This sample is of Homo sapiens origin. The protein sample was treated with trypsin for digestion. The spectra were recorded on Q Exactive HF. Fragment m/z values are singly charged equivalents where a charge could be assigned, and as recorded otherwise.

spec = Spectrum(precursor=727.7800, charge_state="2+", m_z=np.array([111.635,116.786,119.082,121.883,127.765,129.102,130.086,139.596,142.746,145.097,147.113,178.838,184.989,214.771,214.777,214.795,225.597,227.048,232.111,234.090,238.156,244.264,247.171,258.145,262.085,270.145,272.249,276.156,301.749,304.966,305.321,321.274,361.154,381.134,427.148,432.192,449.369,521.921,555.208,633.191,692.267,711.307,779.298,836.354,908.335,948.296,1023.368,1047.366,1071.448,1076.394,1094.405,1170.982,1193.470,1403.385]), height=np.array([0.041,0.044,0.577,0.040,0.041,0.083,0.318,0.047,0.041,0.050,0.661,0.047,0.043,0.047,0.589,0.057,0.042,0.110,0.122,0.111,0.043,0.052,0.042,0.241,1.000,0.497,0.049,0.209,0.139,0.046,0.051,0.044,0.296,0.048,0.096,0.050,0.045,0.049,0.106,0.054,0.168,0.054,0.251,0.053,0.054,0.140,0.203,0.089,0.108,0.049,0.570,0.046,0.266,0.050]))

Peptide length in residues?
13 residues long.

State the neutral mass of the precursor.
That works out to 1453.545 Da: (m/z − 1.00728) × 2.

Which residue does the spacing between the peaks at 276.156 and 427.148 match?
The separation is 150.992, consistent with cysteine (C) with trioxidation at residue mass 150.994.

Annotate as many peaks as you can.
| m/z | ion |
|---|---|
| 147.113 | y1+ |
| 276.156 | y2+ |
| 427.148 | y3+ |
| 555.208 | y5+ |
| 692.267 | y6+ |
| 779.298 | y7+ |
| 908.335 | y8+ |
| 1023.368 | y9+ |
| 1094.405 | y10+ |
| 1193.470 | y11+ |
| 262.085 | b2+ |
| 361.154 | b3+ |
| 432.192 | b4+ |
| 129.102 | y1-H2O+ |
| 130.086 | y1-NH3+ |
| 258.145 | y2-H2O+ |
| 1076.394 | y10-H2O+ |
| 234.090 | a2+ |

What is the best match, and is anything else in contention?
TC[Carbamidomethyl]VADESHAGC[Trioxidation]EK (confidence 0.90)

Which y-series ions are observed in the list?
y1, y2, y3, y5, y6, y7, y8, y9, y10 and y11.

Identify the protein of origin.
Albumin (ALB, P02769, Bos taurus), residues 76 to 88.

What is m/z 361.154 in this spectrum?
The signal at m/z 361.154 is annotated b3+: the first 3 residues (TCV), charge 1+.